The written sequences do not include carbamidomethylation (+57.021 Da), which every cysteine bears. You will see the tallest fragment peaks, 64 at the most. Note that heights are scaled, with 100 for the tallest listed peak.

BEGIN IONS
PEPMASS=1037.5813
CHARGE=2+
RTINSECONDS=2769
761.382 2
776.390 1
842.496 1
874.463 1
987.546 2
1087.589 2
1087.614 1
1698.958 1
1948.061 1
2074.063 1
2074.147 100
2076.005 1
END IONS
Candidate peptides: {"IFDEAGKLISSAPLEIN(deam)KK": 0.80, "other": 0.20}
Neutral mass: 2073.148 Da
Ion assignments: precursor = 2074.147, b9 = 987.546, y10 = 1087.589, b7 = 761.382, y16 = 1698.958, y7 = 842.496, b8 = 874.463

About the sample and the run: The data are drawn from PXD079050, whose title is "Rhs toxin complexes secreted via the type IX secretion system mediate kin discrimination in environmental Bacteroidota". The sample under study is from Chryseobacterium nematophagum. Sample details: material: culture supernatant (secreted proteins); genotype: wild type; time: overnight culture; extract: TCA precipitation. The proteins underwent trypsin digestion. Note that the instrument was timsTOF HT.